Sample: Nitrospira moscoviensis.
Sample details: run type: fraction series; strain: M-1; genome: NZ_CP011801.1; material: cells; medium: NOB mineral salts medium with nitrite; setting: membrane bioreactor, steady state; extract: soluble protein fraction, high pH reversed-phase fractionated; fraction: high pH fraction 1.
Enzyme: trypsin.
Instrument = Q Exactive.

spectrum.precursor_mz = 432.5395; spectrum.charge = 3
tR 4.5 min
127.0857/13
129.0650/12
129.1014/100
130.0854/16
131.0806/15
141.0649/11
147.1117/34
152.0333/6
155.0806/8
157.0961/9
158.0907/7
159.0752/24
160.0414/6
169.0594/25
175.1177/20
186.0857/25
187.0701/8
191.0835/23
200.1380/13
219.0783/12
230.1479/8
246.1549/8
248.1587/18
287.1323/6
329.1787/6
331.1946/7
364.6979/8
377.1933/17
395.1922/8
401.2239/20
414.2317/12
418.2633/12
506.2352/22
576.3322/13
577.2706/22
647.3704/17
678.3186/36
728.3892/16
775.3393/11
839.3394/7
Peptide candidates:
1. TGVAKEEADTM(+15.99)K, probability 90%
Theoretical neutral mass: 1294.6075 Da
Explained intensity: 37%
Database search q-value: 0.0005
Protein: Multifunctional fusion protein (rplJL, A0A0K2G9H7)
Residues: 288-299
Species: Nitrospira moscoviensis
Measured neutral mass: 1294.597 Da
Peak identities: y1-H2O (129.1014), y1 (147.1117), b2 (159.0752), y1-NH3 (130.0854), a2 (131.0806), y7-CH4SO (775.3393), b2-H2O (141.0649), a3 (230.1479), y3 (395.1922), y3-CH4SO (331.1946), y7 (839.3394), b4 (329.1787)